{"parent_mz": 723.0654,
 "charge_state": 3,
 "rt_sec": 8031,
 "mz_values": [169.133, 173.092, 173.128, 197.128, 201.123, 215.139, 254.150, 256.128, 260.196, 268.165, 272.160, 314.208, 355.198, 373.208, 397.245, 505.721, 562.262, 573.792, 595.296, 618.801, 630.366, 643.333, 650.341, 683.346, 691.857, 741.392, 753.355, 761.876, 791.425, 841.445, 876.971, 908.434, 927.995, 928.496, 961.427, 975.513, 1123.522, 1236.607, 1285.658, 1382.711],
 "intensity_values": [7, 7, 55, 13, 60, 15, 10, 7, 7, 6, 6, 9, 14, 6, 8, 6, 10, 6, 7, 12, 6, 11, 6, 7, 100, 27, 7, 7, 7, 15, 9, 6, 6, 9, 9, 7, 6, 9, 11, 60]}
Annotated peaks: 260.20 = y2 +LK, 630.37 = y5 +PC(+57.02)L, 1285.66 = y11, 643.33 = y11(2+), 1382.71 = y12 +P, 691.86 = y12(2+), 741.39 = y13(2+) +V, 841.45 = y15(2+) +TV, 876.97 = y16(2+) +A, 201.12 = b2 +SL, 314.21 = b3 +L, 683.35 = y12-NH3(2+), 975.51 = y18-NH3(2+), 397.25 = b4-H2O, 173.13 = a2, 169.13 = internal VP-CO, 173.09 = internal TA, 197.13 = internal VP, 215.14 = internal LT, 254.15 = internal ATV-H2O, 272.16 = internal ATV, 373.21 = internal TATV
Ranked matches:
#1 SLLTATVVPPSGREEPC(+57.02)LLK (confidence 90%)
Modified residues: carbamidomethylation on C17
Protein match: Filamin-A (FLNA, P21333)
Measured neutral mass: 2166.174 Da
Order taken from the database: S1-L2, T6-V7, P10-E15, P16-L18, L19-K20

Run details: Material from Homo sapiens was analysed. Experimental condition: material: saphenous vein tissue; clinical group: varicose vein; extract: 4 M guanidine hydrochloride extract. Dissociation method: HCD.